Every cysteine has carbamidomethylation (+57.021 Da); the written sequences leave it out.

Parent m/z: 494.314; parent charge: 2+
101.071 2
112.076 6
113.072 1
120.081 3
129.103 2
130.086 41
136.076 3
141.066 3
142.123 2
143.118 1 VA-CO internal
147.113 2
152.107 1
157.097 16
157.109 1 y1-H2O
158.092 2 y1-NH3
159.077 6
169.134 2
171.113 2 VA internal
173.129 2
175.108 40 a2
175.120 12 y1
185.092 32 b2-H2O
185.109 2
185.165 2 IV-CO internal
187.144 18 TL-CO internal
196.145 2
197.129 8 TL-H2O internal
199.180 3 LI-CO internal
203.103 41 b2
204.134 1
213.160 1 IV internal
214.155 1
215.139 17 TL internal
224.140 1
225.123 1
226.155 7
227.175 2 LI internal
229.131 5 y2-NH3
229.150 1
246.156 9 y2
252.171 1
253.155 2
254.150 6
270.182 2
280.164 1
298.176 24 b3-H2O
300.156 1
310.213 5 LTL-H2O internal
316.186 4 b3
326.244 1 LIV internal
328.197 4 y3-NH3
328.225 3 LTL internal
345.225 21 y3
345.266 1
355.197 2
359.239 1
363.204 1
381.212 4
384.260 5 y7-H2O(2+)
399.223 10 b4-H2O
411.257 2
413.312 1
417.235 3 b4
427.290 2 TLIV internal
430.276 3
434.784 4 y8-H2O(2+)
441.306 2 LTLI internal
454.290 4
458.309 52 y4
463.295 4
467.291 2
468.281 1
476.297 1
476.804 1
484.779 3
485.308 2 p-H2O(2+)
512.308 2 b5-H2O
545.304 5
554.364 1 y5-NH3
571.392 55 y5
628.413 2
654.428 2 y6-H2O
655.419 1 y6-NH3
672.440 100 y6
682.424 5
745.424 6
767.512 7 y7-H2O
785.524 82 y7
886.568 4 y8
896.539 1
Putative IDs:
#1 TTLTLIVAR (99%)
PTMs: none; Elemental formula: C44H82N12O13; Calculated mass: 986.6124 Da; Matched intensity: 78%; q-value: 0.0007; Protein match: Dihydrofolate reductase (C7S16_1590, A0AAW9D207); Residues: 2-10; Neutral mass: 986.613 Da

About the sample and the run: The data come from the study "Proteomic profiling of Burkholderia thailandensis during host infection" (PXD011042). Species listed for the study: Homo sapiens and Burkholderia thailandensis. Conditions of this sample: extract: total lysate (input); fraction: gel band 9. For digestion, trypsin was used. The spectra were recorded on Q Exactive.